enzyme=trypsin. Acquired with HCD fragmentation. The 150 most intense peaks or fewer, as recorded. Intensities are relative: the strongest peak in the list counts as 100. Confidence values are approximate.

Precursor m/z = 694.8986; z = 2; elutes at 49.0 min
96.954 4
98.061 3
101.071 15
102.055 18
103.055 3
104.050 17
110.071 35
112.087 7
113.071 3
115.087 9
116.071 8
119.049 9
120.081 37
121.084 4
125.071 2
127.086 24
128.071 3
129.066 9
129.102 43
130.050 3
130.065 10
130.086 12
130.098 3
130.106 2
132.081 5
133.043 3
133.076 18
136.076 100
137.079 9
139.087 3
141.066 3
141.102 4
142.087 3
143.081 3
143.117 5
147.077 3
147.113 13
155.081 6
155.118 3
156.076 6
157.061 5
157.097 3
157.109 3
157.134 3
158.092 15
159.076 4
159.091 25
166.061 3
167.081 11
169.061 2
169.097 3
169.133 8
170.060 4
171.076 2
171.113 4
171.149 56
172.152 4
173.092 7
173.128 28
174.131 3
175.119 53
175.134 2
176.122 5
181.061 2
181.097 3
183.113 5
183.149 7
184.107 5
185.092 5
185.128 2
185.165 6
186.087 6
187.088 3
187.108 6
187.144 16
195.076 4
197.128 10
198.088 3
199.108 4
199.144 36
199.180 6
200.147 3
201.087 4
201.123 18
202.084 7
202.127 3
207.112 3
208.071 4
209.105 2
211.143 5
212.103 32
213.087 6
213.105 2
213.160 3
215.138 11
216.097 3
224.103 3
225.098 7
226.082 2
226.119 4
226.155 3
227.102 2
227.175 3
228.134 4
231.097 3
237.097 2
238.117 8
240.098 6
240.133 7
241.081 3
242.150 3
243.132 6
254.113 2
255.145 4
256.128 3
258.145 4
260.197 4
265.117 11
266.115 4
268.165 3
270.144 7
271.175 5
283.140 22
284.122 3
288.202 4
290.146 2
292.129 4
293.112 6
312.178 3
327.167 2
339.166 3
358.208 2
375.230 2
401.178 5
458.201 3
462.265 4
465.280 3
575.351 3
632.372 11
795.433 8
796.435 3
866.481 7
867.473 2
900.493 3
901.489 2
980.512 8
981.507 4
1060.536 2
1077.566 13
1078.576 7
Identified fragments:
* 112.087 = imm. R-NH3
* 136.076 = imm. Y
* 137.079 = imm. Y 13C
* 157.109 = y1-H2O+
* 158.092 = y1-NH3+
* 171.149 = a2+
* 172.152 = a2+ 13C
* 175.119 = y1+
* 176.122 = y1+ 13C
* 199.144 = b2+
* 200.147 = b2+ 13C
* 240.133 = int GLS-H2O
* 258.145 = int GLS
* 271.175 = y2-NH3+
* 283.140 = int PNA
* 288.202 = y2+
* 292.129 = int AYG
* 358.208 = y3-NH3+
* 375.230 = y3+
* 462.265 = y4+
* 575.351 = y5+
* 632.372 = y6+
* 795.433 = y7+
* 796.435 = y7+ 13C
* 980.512 = y9+
* 981.507 = y9+ 13C
* 1060.536 = y10-NH3+
* 1077.566 = y10+
* 1078.576 = y10+ 13C
Putative peptide: VVIPNAYGLSSLR
Chance of being right: 99%
Also possible: nothing close
Molecular formula: C63H105N17O18
Calculated monoisotopic mass: 1387.7823 Da
Error: +0.2 ppm
Matched intensity: 33%
Backbone bonds with an ion: 10 of 12
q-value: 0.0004